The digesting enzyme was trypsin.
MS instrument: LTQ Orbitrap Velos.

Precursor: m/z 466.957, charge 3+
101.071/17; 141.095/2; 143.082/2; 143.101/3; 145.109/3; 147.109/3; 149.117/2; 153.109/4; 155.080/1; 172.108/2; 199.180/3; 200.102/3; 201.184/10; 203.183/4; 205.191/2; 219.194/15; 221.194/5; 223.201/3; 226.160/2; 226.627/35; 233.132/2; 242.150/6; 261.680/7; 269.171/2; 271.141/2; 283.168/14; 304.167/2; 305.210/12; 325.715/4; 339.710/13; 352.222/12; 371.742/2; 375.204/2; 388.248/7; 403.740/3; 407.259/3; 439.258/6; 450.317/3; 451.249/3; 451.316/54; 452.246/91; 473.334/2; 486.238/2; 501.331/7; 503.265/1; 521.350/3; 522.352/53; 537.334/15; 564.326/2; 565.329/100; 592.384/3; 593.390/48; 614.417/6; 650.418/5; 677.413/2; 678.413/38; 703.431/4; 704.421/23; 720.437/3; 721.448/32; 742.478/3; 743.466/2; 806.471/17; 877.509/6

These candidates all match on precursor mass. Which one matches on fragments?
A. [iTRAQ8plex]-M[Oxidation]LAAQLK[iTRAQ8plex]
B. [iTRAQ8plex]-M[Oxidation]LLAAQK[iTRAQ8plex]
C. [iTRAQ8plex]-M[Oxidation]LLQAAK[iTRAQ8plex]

C ([iTRAQ8plex]-M[Oxidation]LLQAAK[iTRAQ8plex]).

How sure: confident
Labelled peaks: b2 = 565.329 | b1 = 452.246 | y1 = 451.316 | y2 = 522.352 | y3 = 593.390 | b3 = 678.413 | y4 = 721.448 | y4-NH3 = 704.421 | b4 = 806.471 | Q immonium = 101.071 | a2 = 537.334 | tag ion = 305.210 | b2-CH4SO = 501.331 | y2^2+ = 261.680 | internal LQ = 242.150 | b3-CH4SO = 614.417 | b5 = 877.509 | a3 = 650.418 | internal QA = 200.102 | b4-CH4SO = 742.478 | internal QA-CO = 172.108 | internal QAA = 271.141 | y1^2+ = 226.160 | internal AA = 143.082